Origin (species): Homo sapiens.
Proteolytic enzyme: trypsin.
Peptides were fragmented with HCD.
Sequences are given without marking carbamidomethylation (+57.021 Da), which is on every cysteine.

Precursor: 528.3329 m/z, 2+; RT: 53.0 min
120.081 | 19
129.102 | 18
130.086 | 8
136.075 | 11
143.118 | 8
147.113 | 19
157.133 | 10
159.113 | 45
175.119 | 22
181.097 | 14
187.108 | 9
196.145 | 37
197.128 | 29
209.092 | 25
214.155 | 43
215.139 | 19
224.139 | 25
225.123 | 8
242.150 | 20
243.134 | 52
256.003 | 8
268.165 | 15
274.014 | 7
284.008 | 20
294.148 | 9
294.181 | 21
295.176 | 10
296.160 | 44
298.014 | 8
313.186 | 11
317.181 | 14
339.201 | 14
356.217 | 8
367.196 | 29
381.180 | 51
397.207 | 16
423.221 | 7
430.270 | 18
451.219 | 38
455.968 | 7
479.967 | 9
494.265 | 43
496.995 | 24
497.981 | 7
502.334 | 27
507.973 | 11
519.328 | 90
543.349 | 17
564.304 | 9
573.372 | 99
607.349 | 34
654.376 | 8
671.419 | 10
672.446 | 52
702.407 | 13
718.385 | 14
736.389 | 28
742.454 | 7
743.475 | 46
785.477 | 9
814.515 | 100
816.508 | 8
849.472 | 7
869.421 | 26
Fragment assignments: 175.119 y1 +R, 502.334 y4 +TLL, 573.372 y5 +A, 672.446 y6 +V, 743.475 y7 +A, 814.515 y8 +A, 242.150 b2 +QL, 313.186 b3 +A, 224.139 b2-H2O, 225.123 b2-NH3, 295.176 b3-H2O, 296.160 b3-NH3, 367.196 b4-NH3, 214.155 a2, 519.328 parent-H2O^2, 197.128 internal TL-H2O, 215.139 internal TL
Candidates: {"QLAAVATLLR": "99%"}
PTMs: none
Calculated mass: 1054.6499 Da
Precursor error: +1.3 ppm
Share of listed intensity explained: 45%
Bond coverage: 6 of 9
Species: Homo sapiens
Residues whose order the peaks leave open: Q1-L2, T7-L9